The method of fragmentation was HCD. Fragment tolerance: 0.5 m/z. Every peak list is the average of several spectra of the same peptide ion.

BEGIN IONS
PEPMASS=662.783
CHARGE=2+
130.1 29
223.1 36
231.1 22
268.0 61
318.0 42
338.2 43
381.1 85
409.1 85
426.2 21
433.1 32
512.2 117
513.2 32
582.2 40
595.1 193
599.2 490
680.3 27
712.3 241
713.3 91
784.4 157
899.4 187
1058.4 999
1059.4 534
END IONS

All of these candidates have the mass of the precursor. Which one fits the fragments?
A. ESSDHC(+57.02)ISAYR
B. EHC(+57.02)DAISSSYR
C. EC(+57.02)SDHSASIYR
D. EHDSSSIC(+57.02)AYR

B, namely EHC(+57.02)DAISSSYR.

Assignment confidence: 99%
Assigned peaks: y2 (338.2), b3-18 (409.1), y4 (512.2), y4+i (513.2), y5-17 (582.2), b5-18 (595.1), y5 (599.2), y6 (712.3), y6+i (713.3), y9 (1058.4), y9+i (1059.4)